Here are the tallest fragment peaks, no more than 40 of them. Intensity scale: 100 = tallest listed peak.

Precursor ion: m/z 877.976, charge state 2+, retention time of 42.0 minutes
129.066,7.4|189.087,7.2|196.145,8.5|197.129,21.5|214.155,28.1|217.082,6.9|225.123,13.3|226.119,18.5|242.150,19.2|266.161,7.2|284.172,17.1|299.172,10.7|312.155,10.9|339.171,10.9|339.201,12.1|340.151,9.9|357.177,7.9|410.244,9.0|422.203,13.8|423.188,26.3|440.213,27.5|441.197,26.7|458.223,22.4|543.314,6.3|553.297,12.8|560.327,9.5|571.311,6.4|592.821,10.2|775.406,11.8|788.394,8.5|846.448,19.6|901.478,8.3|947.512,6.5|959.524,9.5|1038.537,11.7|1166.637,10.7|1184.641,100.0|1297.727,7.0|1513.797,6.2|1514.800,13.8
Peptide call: QIDTLPQIASQYLHK
Match confidence: confident
Could also be: -
Formula: C79H127N21O24
Calculated mass: 1753.9363 Da
Precursor neutral mass: 1753.937 Da
Order not fixed by the main ion series: Q1-I2, P6-Q7, S10-Q11, Y12-L13, H14-K15
Peak annotations: y10 at 1184.641; a2 at 214.155; b4-H2O at 440.213; b4-NH3 at 441.197; b4 at 458.223; y7 at 846.448; b2 at 242.150; int(PQ) at 226.119; y2 at 284.172; b2-NH3 at 225.123; b5-H2O at 553.297; int(LPQ) at 339.201; y6 at 775.406; b3-H2O at 339.171; y10-H2O at 1166.637; y10^2 at 592.821; b3-NH3 at 340.151; y4 at 560.327; y8 at 959.524; b3 at 357.177; y2-H2O at 266.161; int(DT-CO) at 189.087; y11 at 1297.727; int(DT) at 217.082; b5 at 571.311; a5 at 543.314; y13 at 1513.797

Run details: Protein cleavage by trypsin. Instrument used: Q Exactive.